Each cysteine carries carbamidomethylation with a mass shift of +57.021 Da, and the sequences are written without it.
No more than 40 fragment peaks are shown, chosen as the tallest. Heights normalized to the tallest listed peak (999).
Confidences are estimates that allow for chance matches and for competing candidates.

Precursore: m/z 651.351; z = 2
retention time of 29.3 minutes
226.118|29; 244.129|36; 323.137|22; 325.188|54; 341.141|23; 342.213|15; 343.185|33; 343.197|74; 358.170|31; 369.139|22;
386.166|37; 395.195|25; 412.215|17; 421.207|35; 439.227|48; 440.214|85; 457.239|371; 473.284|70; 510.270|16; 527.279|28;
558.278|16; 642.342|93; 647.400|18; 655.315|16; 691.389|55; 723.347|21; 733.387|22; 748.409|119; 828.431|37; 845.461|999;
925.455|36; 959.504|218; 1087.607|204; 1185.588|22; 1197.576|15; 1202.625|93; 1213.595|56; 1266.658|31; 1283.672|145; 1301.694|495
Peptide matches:
#1 VDKNPGFAGQLR (99%)
Calculated mass: 1300.6888 Da
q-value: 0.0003
Order not shown by the fragments: F7-A8, G9-R12
Interpreted peaks: int(DK) (244.129); b3-H2O (325.188); b3 (343.197); int(DKN) (358.170); b4-H2O (439.227); b4-NH3 (440.214); b4 (457.239); y4 (473.284); precursor-H2O++ (642.342); y6 (691.389); y7 (748.409); y8-NH3 (828.431); y8 (845.461); y9 (959.504); y10 (1087.607); y11-NH3 (1185.588); y11 (1202.625); precursor (1301.694)

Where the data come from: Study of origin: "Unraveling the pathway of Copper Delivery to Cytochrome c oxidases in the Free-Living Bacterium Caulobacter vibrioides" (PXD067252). Species: Caulobacter vibrioides NA1000. Conditions of this sample: strain: NA1000; material: whole cells. Protein cleavage by trypsin. These spectra were measured on timsTOF Pro.